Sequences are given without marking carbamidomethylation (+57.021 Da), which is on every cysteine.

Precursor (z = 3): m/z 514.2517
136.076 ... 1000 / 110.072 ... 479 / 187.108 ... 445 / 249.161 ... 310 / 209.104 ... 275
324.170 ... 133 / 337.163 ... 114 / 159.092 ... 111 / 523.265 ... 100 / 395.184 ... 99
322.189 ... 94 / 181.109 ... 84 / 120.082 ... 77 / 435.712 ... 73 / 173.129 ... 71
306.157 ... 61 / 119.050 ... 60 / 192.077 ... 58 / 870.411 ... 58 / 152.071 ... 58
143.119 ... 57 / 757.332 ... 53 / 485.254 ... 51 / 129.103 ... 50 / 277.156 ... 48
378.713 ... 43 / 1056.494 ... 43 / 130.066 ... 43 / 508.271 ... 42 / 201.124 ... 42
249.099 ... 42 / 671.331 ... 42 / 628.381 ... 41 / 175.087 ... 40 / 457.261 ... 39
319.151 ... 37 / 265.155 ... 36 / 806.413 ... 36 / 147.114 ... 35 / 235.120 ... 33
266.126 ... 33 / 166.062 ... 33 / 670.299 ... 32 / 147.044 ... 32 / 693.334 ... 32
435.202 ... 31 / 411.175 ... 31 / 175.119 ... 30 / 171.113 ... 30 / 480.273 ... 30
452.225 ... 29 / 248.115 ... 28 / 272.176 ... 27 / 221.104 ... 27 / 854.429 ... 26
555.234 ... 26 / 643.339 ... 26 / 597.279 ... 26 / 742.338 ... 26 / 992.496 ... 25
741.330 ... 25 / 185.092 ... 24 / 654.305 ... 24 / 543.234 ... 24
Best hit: YLAHWLSM[Oxidation]AQHPA, probability 99%
Formula: C71H101N19O18S
Precursor mass error: +2.6 ppm
Share of listed intensity explained: 79%
Cleavages seen: 10 of 12
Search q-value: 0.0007
Protein: Phosphoenolpyruvate carboxykinase, cytosolic [GTP] (PCK1, P35558)
Protein positions: 493-505
Species: Homo sapiens
Precursor neutral mass: 1539.733 Da
Specificity: one end was not made by the enzyme
Matched peaks: {"110.072": "immonium H", "136.076": "immonium Y", "159.092": "immonium W", "173.129": "internal LS-CO", "181.109": "internal AH-CO", "187.108": "y2", "201.124": "internal LS", "209.104": "internal AH", "235.120": "internal HP", "249.161": "a2", "266.126": "internal QH", "277.156": "b2", "306.157": "y3-H2O", "322.189": "internal LAH", "324.170": "y3", "337.163": "internal AQH", "395.184": "internal AHW", "435.202": "y4-NH3", "435.712": "y8(2+)", "452.225": "y4", "457.261": "a4", "485.254": "b4", "508.271": "internal LAHW", "523.265": "y5", "597.279": "y10(2+)", "643.339": "a5", "670.299": "y6", "671.331": "b5", "693.334": "y7-CH4SO", "757.332": "y7", "806.413": "y8-CH4SO", "870.411": "y8", "992.496": "y9-CH4SO", "1056.494": "y9"}

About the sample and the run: The sample analysed here came from Homo sapiens. Protease: trypsin. Run on Q Exactive, fragmented with HCD.